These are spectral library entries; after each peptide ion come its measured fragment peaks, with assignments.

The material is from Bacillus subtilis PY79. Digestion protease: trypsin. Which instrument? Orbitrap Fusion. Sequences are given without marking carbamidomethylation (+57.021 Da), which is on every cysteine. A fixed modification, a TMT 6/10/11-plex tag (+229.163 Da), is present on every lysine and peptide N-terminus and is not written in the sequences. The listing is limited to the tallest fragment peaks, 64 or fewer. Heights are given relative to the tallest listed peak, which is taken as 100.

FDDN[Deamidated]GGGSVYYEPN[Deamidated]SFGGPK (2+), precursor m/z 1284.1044
136.0760/3 Y immonium
176.1600/4
178.2333/6
188.1601/5
230.1707/38 whole tag
259.2673/100
298.1770/1
299.1393/1
313.2443/1
316.2007/2
349.2444/6 a1
372.2255/2
376.2765/6 y1
377.2394/8 b1
394.2659/2
420.2818/1
473.3296/24 y2
492.2668/20 b2
509.2932/1
510.2781/2
530.3513/13 y3
535.3087/3
587.3727/19 y4
607.2938/34 b3
625.3047/15
629.3997/2
650.3364/6
663.3427/2
704.3102/1 b4-H2O
722.3207/52 b4
734.4410/11 y5
779.3443/3 b5
803.4620/2 y6-H2O
804.3884/1
808.3682/1 a6
821.4734/43 y6
836.3663/4 b6
859.4808/1
875.4284/1
876.4241/4
890.4919/2
893.3849/4 b7
919.4795/1 y7-NH3
936.5007/11 y7
952.4205/7 a8
962.4081/6 b8-H2O
980.4172/12 b8
1015.5402/5 y8-H2O
1033.5524/23 y8
1051.4877/6 a9
1061.4729/3 b9-H2O
1079.4845/7 b9
1214.5487/3 a10
1242.5511/6 b10
1377.6188/2 a11
1405.6064/2 b11
Conf.: firm

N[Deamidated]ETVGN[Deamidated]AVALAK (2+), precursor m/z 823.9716
110.0714/6
120.0809/10
136.0759/5
159.0402/9
175.1191/4
176.1599/4
188.1599/4
230.1705/33 whole tag
231.0615/4
248.1812/9
254.0776/4
259.2670/100
273.2129/6
274.0675/11
289.1625/4
343.0892/6
345.1979/28 b1
372.1995/4
376.2765/19 y1
412.1107/10
430.1214/5
447.3138/10 y2
457.2979/4
474.2404/6 b2
501.1589/4
509.2585/6
539.3405/4
560.3986/6 y3
575.2883/6 b3
623.3471/4
631.4357/8 y4
633.3650/4
646.3621/3 a4
655.3622/7
661.3597/5
674.3574/5 b4
719.3617/4
730.5042/4 y5
731.3792/3 b5
732.4337/4
749.3904/3
784.4053/5
786.4113/7
794.4274/3
801.5416/17 y6
846.4059/20 b6
848.4045/7
858.4507/4
913.4656/4
914.4677/9
915.4709/17
917.4509/9 b7
931.4737/3
973.5905/6 y8
1002.5091/3
1016.5115/3 b8
1061.5371/5
1062.5389/13
1087.5487/5 b9
1133.5757/7
1220.6093/4
1302.7480/5 y11
1488.8090/7
1646.9391/17 parent
Conf.: firm